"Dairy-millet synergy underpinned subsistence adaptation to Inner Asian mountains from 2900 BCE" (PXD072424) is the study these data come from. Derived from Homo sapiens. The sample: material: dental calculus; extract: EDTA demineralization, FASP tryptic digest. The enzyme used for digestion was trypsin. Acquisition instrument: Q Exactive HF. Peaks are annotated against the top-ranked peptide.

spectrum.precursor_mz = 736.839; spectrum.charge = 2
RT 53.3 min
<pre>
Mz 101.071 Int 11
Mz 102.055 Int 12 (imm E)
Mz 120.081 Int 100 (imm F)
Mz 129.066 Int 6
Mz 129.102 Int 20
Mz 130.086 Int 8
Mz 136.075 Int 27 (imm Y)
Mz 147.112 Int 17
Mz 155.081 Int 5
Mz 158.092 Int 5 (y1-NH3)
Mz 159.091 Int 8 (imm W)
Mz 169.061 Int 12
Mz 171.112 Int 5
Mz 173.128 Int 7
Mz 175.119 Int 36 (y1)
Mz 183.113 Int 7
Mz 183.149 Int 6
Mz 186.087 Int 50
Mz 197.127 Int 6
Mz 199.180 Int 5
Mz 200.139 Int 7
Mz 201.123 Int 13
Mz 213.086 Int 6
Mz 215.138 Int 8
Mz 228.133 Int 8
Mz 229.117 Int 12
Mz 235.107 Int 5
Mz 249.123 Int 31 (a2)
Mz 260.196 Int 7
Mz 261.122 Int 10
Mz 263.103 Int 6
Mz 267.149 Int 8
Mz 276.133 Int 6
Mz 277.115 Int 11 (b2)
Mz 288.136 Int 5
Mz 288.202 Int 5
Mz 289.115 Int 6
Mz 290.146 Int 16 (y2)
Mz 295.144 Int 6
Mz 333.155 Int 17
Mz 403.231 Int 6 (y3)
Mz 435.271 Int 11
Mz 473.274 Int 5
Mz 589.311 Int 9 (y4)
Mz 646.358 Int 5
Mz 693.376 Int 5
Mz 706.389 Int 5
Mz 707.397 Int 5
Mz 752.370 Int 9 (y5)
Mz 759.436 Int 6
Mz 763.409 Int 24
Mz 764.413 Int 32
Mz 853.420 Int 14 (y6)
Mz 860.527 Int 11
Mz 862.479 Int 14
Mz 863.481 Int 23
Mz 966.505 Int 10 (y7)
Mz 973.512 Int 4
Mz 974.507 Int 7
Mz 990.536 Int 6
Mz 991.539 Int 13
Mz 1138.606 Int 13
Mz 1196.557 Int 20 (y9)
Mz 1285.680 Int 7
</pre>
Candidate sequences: {"FEDDITYWLN[Deamidated]R": "99%"}
PTMs: deamidation on N10
Formula: C68H93N15O22
Calculated monoisotopic mass: 1471.6620 Da
Explained intensity: 39%
Backbone bonds with an ion: 8 of 10
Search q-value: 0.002
Source protein: Augurin (ECRG4, Q9H1Z8)
Protein positions: 97-107
Organism: Homo sapiens
Residues the ladder does not order: F1-E2